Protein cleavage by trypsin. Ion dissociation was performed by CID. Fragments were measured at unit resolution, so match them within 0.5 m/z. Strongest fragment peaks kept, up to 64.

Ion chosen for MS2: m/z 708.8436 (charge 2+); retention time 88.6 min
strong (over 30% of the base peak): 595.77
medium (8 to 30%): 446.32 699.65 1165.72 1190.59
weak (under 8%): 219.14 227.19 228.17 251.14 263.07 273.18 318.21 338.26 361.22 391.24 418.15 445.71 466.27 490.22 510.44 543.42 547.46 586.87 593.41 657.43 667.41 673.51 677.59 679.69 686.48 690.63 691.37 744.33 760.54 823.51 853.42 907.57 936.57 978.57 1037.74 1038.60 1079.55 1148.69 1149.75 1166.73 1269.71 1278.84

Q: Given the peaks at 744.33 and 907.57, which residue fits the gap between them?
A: The separation is 163.24, consistent with tyrosine (Y) at residue mass 163.06.

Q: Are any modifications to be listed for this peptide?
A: No, nothing to report.

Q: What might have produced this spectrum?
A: {"IIPDAYSGFDYR": 0.99}

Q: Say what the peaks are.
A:
338.26  y2
547.46  y9(2+)
586.87  y10-H2O(2+)
595.77  y10(2+)
657.43  y5
673.51  b6
699.65  precursor-H2O(2+)
744.33  y6
907.57  y7
1079.55  b10
1190.59  y10